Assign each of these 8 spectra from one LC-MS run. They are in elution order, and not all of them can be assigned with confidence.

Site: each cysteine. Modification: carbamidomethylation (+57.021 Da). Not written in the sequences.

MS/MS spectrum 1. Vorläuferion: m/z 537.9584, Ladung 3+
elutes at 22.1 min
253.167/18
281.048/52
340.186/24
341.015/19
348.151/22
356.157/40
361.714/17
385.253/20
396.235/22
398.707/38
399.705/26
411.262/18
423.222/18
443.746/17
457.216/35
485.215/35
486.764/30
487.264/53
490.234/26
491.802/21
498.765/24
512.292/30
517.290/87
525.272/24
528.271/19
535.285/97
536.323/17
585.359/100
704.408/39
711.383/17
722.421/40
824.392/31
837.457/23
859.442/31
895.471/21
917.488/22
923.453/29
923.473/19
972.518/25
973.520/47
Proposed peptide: RNQIPVEHIYQSK [0.90]
Calculated mass: 1610.8529 Da
Bond coverage: 3 of 12
Assignments:
b4: 512.292
y4: 525.272
b7: 837.457

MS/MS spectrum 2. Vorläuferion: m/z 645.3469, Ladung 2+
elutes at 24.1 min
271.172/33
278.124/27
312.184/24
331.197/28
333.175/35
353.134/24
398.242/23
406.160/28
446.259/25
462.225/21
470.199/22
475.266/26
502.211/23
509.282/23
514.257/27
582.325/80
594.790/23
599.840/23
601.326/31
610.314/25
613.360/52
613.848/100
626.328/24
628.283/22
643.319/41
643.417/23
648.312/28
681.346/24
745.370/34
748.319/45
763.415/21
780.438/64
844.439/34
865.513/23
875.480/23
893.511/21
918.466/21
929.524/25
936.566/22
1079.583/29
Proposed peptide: RLEAGAM(ox)VLADK [0.90]
Calculated mass: 1288.6809 Da
Bond coverage: 4 of 11
Assignments:
y3: 333.175
y4: 446.259
b5-H2O: 509.282
b7: 745.370
y7: 763.415
b8-CH4SO: 780.438
b8: 844.439
b11-CH4SO: 1079.583

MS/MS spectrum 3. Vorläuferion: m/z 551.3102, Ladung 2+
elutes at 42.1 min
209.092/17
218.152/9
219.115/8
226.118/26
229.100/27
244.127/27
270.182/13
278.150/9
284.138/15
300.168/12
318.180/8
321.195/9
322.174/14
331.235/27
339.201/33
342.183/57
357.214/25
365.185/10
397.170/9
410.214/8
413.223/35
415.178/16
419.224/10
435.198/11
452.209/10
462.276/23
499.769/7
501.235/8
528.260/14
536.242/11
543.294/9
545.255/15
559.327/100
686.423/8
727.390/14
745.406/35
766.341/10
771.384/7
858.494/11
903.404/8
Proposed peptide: DKLWPMLAK [0.99]
Calculated mass: 1100.6052 Da
Bond coverage: 6 of 8
Protein match: Elongation factor 2 (LOS1, Q9ASR1)
Assignments:
y2: 218.152
b2-H2O: 226.118
int(PM): 229.100
b2: 244.127
int(WP): 284.138
y3: 331.235
b3-H2O: 339.201
int(PML): 342.183
b3: 357.214
int(PMLA): 413.223
int(WPM): 415.178
y4: 462.276
b4: 543.294
y5: 559.327
y6: 745.406
b6: 771.384
y7: 858.494

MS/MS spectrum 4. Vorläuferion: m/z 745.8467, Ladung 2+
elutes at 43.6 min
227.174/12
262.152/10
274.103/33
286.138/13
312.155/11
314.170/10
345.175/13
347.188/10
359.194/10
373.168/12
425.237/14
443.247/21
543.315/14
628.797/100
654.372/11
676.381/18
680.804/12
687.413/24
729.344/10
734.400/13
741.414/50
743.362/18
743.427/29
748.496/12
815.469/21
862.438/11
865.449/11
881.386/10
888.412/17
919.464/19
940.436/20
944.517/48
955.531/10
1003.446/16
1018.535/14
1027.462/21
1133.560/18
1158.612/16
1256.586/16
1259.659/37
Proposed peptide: SFPGVDDAIDNANR [0.60]
Assignments:
y12++: 628.797
y8: 888.412
y9: 1003.446
y12: 1256.586

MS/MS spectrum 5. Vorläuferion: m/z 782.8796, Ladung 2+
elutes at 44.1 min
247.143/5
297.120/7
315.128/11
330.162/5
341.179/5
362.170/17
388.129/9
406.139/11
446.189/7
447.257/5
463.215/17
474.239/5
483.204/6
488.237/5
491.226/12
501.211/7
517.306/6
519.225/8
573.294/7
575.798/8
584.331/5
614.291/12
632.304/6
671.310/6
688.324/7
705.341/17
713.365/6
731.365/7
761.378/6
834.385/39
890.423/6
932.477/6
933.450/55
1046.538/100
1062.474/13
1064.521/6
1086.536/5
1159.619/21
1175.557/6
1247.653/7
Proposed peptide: TGCSILVEELNSDK [0.90]
Calculated mass: 1563.7450 Da
Bond coverage: 6 of 13
Assignments:
b4-H2O: 388.129
b4: 406.139
y4-NH3: 446.189
y4: 463.215
int(CSIL): 474.239
a5: 491.226
b5-H2O: 501.211
b5: 519.225
b6-H2O: 614.291
b6: 632.304
y6-NH3: 688.324
y6: 705.341
b7-H2O: 713.365
b7: 731.365
y7: 834.385
y8: 933.450
y9: 1046.538
y10: 1159.619

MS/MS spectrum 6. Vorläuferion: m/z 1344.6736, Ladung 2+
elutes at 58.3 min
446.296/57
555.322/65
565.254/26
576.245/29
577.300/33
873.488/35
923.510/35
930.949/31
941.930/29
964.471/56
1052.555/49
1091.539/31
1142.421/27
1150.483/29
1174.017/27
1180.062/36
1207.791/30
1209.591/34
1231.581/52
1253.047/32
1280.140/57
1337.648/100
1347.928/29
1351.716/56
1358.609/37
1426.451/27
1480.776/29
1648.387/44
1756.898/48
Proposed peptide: VLGADVSYGAQFEPTTEGSYAVIVSK [0.60]
Assignments:
y4: 446.296
b6: 555.322
y9: 923.510
y10: 1052.555
b13: 1337.648
y13: 1351.716
y14: 1480.776

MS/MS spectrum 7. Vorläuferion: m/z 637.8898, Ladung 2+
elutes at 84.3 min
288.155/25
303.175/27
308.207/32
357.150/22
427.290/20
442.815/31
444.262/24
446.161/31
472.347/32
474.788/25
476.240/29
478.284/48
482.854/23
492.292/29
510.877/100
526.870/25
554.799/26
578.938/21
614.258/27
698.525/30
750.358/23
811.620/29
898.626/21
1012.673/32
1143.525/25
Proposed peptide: DFNSLLLVLLK [0.90]
Calculated mass: 1273.7646 Da
Bond coverage: 4 of 10
Assignments:
b4-H2O: 446.161
y4: 472.347
y6: 698.525
y8: 898.626
y9: 1012.673

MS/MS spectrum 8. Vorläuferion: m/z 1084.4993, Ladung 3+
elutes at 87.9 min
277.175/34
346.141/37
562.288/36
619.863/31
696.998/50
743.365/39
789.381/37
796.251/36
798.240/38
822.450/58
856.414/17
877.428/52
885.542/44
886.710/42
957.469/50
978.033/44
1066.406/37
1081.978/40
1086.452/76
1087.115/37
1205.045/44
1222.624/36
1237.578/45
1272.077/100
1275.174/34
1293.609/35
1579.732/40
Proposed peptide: GYEVIFFTDPVDEYLMQYLMDYEDKK [0.60]
Assignments:
b5: 562.288
b7: 856.414
b8: 957.469
y17-NH3++: 1081.978
y20++: 1272.077

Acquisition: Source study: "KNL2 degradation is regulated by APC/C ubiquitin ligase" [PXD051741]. The sample under study is from Arabidopsis thaliana. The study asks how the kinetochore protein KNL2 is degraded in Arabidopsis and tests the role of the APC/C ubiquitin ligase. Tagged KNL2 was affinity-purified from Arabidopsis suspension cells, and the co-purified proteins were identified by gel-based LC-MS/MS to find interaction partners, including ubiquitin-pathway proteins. Cleavage enzyme: trypsin. Spectra were acquired on maXis.